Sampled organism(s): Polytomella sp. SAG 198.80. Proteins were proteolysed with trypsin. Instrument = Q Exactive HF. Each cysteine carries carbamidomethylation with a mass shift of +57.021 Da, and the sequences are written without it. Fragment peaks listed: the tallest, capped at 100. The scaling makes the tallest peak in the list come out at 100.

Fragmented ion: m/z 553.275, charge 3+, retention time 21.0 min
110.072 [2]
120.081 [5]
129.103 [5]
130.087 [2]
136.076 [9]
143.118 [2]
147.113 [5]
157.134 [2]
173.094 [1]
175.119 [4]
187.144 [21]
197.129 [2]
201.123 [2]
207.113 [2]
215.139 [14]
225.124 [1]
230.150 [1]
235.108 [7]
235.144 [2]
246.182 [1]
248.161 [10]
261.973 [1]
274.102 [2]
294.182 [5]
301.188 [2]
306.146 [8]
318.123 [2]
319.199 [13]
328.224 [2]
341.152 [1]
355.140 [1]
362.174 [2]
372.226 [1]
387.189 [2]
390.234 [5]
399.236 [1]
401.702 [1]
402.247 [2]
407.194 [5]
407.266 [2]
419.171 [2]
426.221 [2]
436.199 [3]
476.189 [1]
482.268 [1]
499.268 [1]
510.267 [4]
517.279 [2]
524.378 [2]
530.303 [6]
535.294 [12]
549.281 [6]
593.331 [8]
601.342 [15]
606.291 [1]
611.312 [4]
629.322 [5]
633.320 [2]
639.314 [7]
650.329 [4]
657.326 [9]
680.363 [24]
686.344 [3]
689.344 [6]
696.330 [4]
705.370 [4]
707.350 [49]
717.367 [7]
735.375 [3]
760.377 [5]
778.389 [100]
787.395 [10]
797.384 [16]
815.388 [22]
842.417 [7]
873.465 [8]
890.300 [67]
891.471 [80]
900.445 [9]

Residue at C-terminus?
It is lysine (K).

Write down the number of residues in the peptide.
Number of residues: 14.

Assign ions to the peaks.
147.113 = y_1 +K, 294.182 = y_2 +F, 407.266 = y_3 +I, 593.331 = y_5 +GE, 680.363 = y_6 +S, 900.445 = y_8 +GY, 399.236 = b_3 +ELR, 657.326 = b_5 +EE, 815.388 = b_7 +TG, 129.103 = y_1-H2O, 130.087 = y_1-NH3, 225.124 = b_2-H2O, 510.267 = b_4-H2O, 639.314 = b_5-H2O, 797.384 = b_7-H2O, 215.139 = a_2, 629.322 = a_5, 787.395 = a_7, 274.102 = SGE internal, 387.189 = SGEI internal, 120.081 = immonium F, 136.076 = immonium Y

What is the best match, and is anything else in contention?
ELREETGYSGEIFK [very strong]
Apparently also in the isolation window: TLIAGTLTCR (2+), giving 175.119 = y_1, 328.224 = b_3, 436.199 = y_3, 549.281 = y_4, 650.329 = y_5, 707.350 = y_6, 778.389 = y_7, 891.471 = y_8